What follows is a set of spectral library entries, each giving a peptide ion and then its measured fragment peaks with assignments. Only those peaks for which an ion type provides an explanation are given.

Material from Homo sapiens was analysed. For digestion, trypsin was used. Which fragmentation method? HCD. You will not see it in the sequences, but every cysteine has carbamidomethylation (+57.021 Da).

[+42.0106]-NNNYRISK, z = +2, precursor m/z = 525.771
129.066 72 a1
129.102 76 y1-H2O
130.086 40 y1-NH3
136.075 32 Y immonium
147.113 73 y1
157.061 16 b1
234.144 49 y2
253.094 30 b2-H2O
254.078 17 b2-NH3
271.105 23 b2
486.309 15 y4-NH3
503.337 19 y4
666.397 52 y5
704.325 16 b5
763.423 17 y6-NH3
780.434 100 y6
894.474 36 y7
How sure: 99%

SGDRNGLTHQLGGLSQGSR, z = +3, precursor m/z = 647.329
175.119 5 y1
262.151 3 y2
266.125 6 int. HQ
319.172 4 y3
460.719 10 b9-H2O++
469.726 28 b9++
492.766 12 y10-H2O++
524.749 4 b10-H2O++
525.243 5 b10-NH3++
533.755 98 b10++
570.300 11 y11++
590.297 24 b11++
618.809 10 b12++
641.327 9 prec-H2O+++
641.654 45 prec-NH3+++
672.345 4 a7
700.338 11 b7
703.863 4 b14++
704.366 20 y7
761.390 100 y8
773.394 4 a8
783.374 10 b8-H2O
801.386 31 b8
874.475 76 y9
910.450 5 a9
938.445 30 b9
985.510 8 y10-NH3
1002.534 30 y10
How sure: 99%